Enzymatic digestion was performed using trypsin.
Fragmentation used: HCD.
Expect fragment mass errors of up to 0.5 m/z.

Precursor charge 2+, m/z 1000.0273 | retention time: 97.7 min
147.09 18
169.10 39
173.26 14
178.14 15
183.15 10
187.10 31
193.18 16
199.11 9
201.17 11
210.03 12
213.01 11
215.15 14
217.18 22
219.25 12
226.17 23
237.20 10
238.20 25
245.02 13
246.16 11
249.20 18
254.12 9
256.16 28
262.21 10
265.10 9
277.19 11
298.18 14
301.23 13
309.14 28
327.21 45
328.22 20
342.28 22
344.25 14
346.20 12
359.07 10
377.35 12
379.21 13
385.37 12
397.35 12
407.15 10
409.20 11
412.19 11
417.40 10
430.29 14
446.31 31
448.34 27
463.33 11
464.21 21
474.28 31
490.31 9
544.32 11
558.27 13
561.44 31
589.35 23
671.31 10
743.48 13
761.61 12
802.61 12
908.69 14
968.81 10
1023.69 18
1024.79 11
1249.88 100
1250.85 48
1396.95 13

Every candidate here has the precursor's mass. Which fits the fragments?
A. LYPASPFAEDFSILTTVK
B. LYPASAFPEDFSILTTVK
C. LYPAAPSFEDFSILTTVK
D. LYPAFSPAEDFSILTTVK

Candidate B: LYPASAFPEDFSILTTVK. Tally of matched b and y ions: 8 for A, 10 for B, 8 for C and 8 for D.

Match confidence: 99%
Fragment assignments:
147.09 y(1)+ +K
448.34 y(4)+ +TTV
561.44 y(5)+ +L
761.61 y(7)+ +SI
908.69 y(8)+ +F
1023.69 y(9)+ +D
1249.88 y(11)+ +PE
1396.95 y(12)+ +F
277.19 b(2)+ +LY
430.29 y(4)-H2O+
544.32 y(5)-NH3+
743.48 y(7)-H2O+
249.20 a(2)+
346.20 a(3)+
417.40 a(4)+
1024.79 y(9)+ isotope
1250.85 y(11)+ isotope